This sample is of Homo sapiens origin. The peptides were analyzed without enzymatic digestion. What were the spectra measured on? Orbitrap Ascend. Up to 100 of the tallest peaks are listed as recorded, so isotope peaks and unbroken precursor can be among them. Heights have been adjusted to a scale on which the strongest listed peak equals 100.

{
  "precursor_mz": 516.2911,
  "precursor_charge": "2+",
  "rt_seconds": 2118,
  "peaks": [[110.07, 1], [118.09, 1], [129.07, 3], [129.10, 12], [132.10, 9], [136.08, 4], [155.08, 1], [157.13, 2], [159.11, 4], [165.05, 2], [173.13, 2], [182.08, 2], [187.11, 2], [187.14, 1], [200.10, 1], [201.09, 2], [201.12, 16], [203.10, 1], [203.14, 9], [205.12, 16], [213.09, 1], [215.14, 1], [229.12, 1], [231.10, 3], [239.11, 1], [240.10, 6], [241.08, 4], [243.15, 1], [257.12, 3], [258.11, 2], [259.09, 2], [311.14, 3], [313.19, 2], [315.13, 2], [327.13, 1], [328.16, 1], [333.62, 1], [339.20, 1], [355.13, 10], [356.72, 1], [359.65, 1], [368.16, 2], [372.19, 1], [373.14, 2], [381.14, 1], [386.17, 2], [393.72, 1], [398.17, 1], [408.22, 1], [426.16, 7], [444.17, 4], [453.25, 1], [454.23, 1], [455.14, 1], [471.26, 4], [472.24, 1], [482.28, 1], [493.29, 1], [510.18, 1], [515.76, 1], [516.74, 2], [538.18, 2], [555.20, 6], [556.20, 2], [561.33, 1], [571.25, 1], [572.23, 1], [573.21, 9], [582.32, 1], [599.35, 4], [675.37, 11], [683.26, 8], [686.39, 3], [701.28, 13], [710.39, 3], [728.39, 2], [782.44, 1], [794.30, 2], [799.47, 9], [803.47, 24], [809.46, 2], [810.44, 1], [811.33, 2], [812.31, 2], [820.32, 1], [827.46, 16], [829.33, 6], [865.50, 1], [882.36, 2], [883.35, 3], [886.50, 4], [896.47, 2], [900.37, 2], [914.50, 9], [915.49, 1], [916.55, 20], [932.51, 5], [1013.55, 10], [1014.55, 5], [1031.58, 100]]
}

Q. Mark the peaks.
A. 118.09 [y1]; 205.12 [y2]; 561.33 [y5]; 675.37 [y6]; 916.55 [y8]; 229.12 [b2]; 471.26 [b4]; 599.35 [b5]; 728.39 [b6]; 827.46 [b7]; 914.50 [b8]; 187.11 [y2-H2O]; 393.72 [y7-NH3++]; 339.20 [b3-H2O]; 453.25 [b4-H2O]; 454.23 [b4-NH3]; 582.32 [b5-NH3]; 710.39 [b6-H2O]; 809.46 [b7-H2O]; 810.44 [b7-NH3]; 201.12 [a2]; 799.47 [a7]; 886.50 [a8]; 1031.58 [p]; 372.19 [int NKE]

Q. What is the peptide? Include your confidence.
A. DLKNKEVSV (prob. 0.99)
Likely also present: EENAEQQAL/2 at m/z 516.24, with 132.10 [y1]; 203.14 [y2]; 259.09 [b2]; 373.14 [b3]; 444.17 [b4]; 573.21 [b5]; 701.28 [b6]; 829.33 [b7]; 900.37 [b8]